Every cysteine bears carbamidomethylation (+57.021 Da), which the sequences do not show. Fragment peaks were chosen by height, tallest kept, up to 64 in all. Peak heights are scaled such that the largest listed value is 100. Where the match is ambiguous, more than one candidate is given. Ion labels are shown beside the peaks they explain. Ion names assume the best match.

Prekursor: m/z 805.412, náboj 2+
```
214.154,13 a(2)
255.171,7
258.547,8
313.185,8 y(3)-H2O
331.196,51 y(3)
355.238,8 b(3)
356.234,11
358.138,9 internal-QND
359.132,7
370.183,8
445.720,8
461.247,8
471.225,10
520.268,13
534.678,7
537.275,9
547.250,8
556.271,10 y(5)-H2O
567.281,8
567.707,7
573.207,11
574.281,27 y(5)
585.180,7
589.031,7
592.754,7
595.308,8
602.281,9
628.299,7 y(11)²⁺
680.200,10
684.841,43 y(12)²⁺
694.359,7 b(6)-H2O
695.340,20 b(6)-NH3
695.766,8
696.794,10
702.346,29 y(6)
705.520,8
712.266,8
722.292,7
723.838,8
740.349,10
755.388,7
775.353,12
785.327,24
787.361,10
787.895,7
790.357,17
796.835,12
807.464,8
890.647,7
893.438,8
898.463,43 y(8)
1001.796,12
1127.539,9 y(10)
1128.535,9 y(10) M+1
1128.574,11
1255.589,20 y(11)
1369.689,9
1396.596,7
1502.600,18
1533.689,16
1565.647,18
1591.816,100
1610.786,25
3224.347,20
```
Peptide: QIIQNDPVQNEPSK [99%]
PTMs: none | Elemental formula: C68H112N20O25 | Explained intensity: 35% | Cleavages seen: 7 of 13

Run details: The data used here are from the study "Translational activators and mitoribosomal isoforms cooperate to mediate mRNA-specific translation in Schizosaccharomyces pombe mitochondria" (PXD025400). Sample species: Schizosaccharomyces pombe 927. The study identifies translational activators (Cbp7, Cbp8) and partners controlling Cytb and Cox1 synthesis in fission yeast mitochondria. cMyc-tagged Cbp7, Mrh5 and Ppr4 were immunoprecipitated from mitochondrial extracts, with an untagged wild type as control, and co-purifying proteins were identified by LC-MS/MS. Recorded for this sample: material: mitochondria; extract: anti-cMyc immunoprecipitate. Digested with trypsin. Measured on timsTOF Pro.